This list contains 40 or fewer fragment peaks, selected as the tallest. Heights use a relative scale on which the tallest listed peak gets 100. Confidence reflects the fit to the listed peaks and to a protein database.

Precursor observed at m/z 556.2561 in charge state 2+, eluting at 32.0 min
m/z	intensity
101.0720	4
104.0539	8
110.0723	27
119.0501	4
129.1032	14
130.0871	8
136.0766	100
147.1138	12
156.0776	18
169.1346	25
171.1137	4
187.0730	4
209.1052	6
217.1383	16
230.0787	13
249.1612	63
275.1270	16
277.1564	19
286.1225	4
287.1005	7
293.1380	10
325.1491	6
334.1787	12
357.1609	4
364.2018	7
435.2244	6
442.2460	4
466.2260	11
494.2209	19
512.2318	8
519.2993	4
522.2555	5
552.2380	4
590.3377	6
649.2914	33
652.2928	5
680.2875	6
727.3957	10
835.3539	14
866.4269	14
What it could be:
1. YLGEPGMAHH: 99%
Elemental formula: C49H70N14O14S | Theoretical neutral mass: 1110.4917 Da | Precursor error: +5.4 ppm | Share of listed intensity explained: 66% | Cleavages seen: 6 of 9 | Source protein: Cytochrome c oxidase subunit 4, mitochondrial (COX4, Q5ALV5) | Protein's organism: Candida albicans | Measured neutral mass: 1110.498 Da
Matched peaks: 104.0539 is immonium M, 110.0723 is immonium H, 136.0766 is immonium Y, 156.0776 is y1, 171.1137 is LG internal, 187.0730 is GE internal, 209.1052 is AH internal, 249.1612 is a2, 275.1270 is y2-H2O, 277.1564 is b2, 286.1225 is PGM internal, 293.1380 is y2, 325.1491 is y6++, 334.1787 is b3, 357.1609 is PGMA internal, 494.2209 is PGMAH internal, 552.2380 is y5, 649.2914 is y6, 835.3539 is y8

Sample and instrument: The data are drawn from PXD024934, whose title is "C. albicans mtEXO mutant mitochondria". The material is from Candida albicans. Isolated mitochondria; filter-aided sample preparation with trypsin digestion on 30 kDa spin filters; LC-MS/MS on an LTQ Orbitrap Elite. Protease used: trypsin. The peptide ions were fragmented by HCD; the mass spectrometer was LTQ Orbitrap Elite.